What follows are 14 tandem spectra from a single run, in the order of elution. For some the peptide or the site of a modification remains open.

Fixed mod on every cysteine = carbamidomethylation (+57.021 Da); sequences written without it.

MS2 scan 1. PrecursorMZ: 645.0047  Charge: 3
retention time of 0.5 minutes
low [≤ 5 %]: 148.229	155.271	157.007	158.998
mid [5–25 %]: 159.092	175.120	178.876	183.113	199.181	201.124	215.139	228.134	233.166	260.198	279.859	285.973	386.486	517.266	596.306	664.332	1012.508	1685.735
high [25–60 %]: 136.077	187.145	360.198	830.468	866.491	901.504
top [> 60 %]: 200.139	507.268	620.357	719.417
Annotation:
m/z 136.077: imm. Y
m/z 175.120: y1
m/z 183.113: int LS-18
m/z 200.139: a2
m/z 201.124: int LS
m/z 228.134: b2
m/z 360.198: y3
m/z 507.268: y4
m/z 620.357: y5
m/z 719.417: y6
m/z 866.491: y7
ID: NLLSFNTNYFVIFANR 0.90

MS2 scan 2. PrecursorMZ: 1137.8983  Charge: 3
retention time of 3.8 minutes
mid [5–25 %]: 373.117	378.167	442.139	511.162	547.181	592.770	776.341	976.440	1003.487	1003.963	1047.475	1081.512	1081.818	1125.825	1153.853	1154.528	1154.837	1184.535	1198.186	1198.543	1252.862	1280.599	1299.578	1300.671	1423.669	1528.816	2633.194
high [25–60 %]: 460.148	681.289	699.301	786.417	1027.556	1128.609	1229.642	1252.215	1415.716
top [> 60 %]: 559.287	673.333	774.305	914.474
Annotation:
m/z 378.167: b3
m/z 559.287: y4
m/z 673.333: y5
m/z 681.289: b6-18
m/z 699.301: b6
m/z 786.417: y6
m/z 914.474: y7
m/z 1027.556: y8
m/z 1081.512: b10
m/z 1128.609: y9
m/z 1229.642: y10
m/z 1300.671: y11
m/z 1415.716: y12
m/z 1528.816: y13
ID: VDYYGTPTALNQVGSVMSLDATTLQINPWEK 0.90

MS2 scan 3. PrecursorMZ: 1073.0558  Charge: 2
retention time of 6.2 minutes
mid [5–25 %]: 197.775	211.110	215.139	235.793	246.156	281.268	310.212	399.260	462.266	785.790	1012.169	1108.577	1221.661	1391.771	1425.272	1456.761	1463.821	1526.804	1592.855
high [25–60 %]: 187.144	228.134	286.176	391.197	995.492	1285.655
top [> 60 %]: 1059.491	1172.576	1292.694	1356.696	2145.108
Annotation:
m/z 211.110: b2-17
m/z 228.134: b2
m/z 246.156: y2
m/z 391.197: b3
m/z 995.492: y9-64
m/z 1059.491: y9
m/z 1108.577: y10-64
m/z 1172.576: y10
m/z 1221.661: y11-64
m/z 1285.655: y11
m/z 1292.694: y12-64
m/z 1356.696: y12
m/z 1391.771: y13-64
m/z 1526.804: y14
m/z 2145.108: prec
ID: LNYVEAVALISAHIM[Oxidation]EEAR 0.90

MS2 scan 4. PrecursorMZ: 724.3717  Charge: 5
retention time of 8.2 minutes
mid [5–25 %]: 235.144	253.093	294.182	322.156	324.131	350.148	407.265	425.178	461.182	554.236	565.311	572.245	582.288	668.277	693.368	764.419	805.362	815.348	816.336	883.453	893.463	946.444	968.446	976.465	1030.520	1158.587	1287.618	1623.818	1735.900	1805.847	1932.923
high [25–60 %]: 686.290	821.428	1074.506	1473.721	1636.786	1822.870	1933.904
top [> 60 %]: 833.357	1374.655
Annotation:
m/z 582.288: y6
m/z 883.453: y9
m/z 1735.900: b17
ID: IISM[Oxidation]SPPSSGGTHLIQILNVMENADLSTLGYGASK 0.45 or IISMSPPSSGGTHLIQILNVM[Oxidation]ENADLSTLGYGASK 0.15
Another precursor seems to contribute: DHATFNFLQWYVSEQHEEEVLFK/4 at m/z 724.85, with b2 253.093, y2 294.182, b3 324.131, y3 407.265, b4 425.178, b5 572.245, b6 686.290, y6 764.419, b7 833.357, y7 893.463, b8 946.444, y8 1030.520, b9 1074.506, y9 1158.587, y10 1287.618, y11 1374.655, y12 1473.721, y13 1636.786, y14 1822.870

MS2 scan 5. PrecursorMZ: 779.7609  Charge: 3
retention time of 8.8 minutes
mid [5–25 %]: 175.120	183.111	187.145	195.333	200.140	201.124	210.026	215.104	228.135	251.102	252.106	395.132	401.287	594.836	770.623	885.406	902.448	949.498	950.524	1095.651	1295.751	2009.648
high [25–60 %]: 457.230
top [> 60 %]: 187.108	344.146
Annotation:
m/z 175.120: y1
m/z 187.108: a2
m/z 200.140: int IN-28
m/z 215.104: b2
m/z 228.135: int IN
m/z 344.146: b3
m/z 401.287: y3
m/z 457.230: b4
m/z 1095.651: y9
m/z 1295.751: y11
ID: DVEIVAINSTAETETLLHLIR 0.90

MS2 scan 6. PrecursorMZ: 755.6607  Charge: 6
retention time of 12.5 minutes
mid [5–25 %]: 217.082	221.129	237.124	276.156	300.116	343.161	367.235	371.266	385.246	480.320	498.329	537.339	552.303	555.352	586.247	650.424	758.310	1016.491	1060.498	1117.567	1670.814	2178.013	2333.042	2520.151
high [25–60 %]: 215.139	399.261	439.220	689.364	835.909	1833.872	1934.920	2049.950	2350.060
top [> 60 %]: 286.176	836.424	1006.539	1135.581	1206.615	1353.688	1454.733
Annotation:
m/z 758.310: b7-18
m/z 1060.498: y19^2
ID: EMNSSNLYMSMSSWCYTHSLDGAGLFLFDHAAEEYEHAK 0.60

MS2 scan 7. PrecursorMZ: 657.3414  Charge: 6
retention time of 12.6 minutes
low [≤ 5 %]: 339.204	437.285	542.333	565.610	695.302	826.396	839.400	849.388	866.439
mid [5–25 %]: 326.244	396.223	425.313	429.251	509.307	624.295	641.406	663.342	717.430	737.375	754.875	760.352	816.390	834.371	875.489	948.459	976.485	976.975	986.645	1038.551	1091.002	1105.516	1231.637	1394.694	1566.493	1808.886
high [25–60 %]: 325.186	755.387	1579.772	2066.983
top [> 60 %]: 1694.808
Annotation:
m/z 325.186: int LPN
m/z 326.244: b3
m/z 396.223: int PNLA
m/z 425.313: b4
m/z 509.307: int PNLAL
m/z 565.610: y13^3
m/z 641.406: b6-18
m/z 663.342: y5
m/z 754.875: y11^2
m/z 839.400: y13-17^2
m/z 875.489: b8
m/z 976.485: y16^2
m/z 1038.551: b9
m/z 1091.002: y18^2
m/z 1231.637: y9
m/z 1394.694: y10
m/z 1579.772: y12
m/z 1694.808: y13
m/z 2066.983: y17
ID: LVIVSFTDYVLPNLALNDGSLDANYFQHRPYLDR 0.90

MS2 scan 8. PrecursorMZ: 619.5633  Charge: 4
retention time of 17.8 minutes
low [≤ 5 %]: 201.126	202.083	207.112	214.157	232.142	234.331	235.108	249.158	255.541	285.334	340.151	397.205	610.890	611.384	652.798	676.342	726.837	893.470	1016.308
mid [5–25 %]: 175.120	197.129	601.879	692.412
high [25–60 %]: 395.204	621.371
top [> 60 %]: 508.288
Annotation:
m/z 175.120: y1
m/z 202.083: int SN
m/z 214.157: a2
m/z 232.142: y2
m/z 340.151: b3-17
m/z 395.204: y3
m/z 508.288: y4
m/z 621.371: y5
m/z 652.798: b11-18^2
m/z 692.412: y6
m/z 726.837: b12-17^2
m/z 893.470: y8
ID: QIDADFDRVDFFISNAIIYGR 0.90

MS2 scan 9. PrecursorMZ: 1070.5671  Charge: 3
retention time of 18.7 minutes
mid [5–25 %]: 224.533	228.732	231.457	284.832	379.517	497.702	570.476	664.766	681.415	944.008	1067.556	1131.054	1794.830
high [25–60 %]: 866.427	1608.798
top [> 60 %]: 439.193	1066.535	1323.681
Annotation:
m/z 439.193: b5
m/z 866.427: y8
m/z 944.008: b19^2
m/z 1066.535: y10
m/z 1323.681: y13
m/z 1608.798: y16
ID: [Gln->pyro-Glu]-QVNGGLKPVFALGHSLGEVSAVSLSGALDFEK 0.60

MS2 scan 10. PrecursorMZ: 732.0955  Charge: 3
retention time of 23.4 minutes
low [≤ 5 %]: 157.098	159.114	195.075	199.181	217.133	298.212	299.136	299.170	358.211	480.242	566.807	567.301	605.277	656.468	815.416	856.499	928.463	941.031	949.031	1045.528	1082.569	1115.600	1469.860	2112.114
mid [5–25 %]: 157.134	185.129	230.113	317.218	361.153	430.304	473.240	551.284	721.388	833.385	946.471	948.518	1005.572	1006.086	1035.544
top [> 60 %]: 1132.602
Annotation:
m/z 157.134: a2
m/z 159.114: y3^2
m/z 185.129: b2
m/z 298.212: b3
m/z 317.218: y3
m/z 430.304: y4
m/z 656.468: y6
m/z 856.499: y15^2
m/z 949.031: y17^2
m/z 1005.572: y18^2
m/z 1469.860: y13
ID: AILNALENLKDDEVLLILGK 0.90

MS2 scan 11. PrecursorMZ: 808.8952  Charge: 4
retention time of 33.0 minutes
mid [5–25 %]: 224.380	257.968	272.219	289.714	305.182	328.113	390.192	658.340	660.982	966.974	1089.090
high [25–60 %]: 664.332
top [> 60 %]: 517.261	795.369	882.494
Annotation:
m/z 305.182: y3
m/z 328.113: int PDD
m/z 517.261: y5
m/z 664.332: y6
m/z 795.369: y7
m/z 882.494: b8
m/z 966.974: y18^2
ID: TLLKPDDVM[Oxidation]DGVASMIHEVGIEAMFPDGTK 0.40 or TLLKPDDVMDGVASM[Oxidation]IHEVGIEAMFPDGTK 0.20

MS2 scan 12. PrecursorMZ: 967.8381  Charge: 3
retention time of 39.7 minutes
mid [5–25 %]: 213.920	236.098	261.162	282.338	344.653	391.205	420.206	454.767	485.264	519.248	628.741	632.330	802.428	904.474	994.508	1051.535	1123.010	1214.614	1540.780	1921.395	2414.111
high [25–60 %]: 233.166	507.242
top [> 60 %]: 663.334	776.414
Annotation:
m/z 233.166: a2
m/z 261.162: b2
m/z 420.206: y4
m/z 485.264: int IEEL
m/z 507.242: y5
m/z 519.248: b4
m/z 632.330: b5
m/z 663.334: y7
m/z 776.414: y8
m/z 802.428: b7
m/z 904.474: y9
m/z 1051.535: y10
m/z 1214.614: y11
ID: FIEELLGIGFKDPVEYFQLGVSGSEK 0.90

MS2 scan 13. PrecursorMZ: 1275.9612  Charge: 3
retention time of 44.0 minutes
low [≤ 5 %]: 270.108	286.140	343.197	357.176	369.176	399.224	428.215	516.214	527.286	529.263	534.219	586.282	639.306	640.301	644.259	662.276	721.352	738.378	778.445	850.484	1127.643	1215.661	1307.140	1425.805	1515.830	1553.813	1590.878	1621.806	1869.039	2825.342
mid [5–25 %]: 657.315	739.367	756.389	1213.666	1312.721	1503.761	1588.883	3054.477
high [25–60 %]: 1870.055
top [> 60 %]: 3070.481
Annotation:
m/z 286.140: int DAV
m/z 343.197: b3
m/z 357.176: int LQD
m/z 399.224: int VLDA
m/z 428.215: int LQDA
m/z 534.219: int QEFE
m/z 586.282: b5
m/z 639.306: b6-18
m/z 657.315: b6
m/z 738.378: b7-18
m/z 739.367: b7-17
m/z 756.389: b7
m/z 2825.342: y24-17
m/z 3070.481: y26
ID: TQLQDAVPMTLGQEFETYALM[Oxidation]IDRDIEQVLDAR 0.45 or TQLQDAVPM[Oxidation]TLGQEFETYALMIDRDIEQVLDAR 0.10

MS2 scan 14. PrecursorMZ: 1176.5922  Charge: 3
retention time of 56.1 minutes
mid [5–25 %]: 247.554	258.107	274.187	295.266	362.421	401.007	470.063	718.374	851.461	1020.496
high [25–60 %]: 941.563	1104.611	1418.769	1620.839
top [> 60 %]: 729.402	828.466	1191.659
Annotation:
m/z 258.107: int DAA
m/z 274.187: y2
m/z 729.402: y7
m/z 828.466: y8
m/z 941.563: y9
m/z 1104.611: y10
m/z 1191.659: y11
m/z 1418.769: y14
m/z 1620.839: y16
ID: FDAASESGFIEAIQTIVQSDGGLSYLVNNAGVVR 0.60

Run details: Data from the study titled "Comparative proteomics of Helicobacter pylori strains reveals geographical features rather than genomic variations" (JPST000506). Sample details: organism: Helicobacter pylori. Digestion enzyme: trypsin.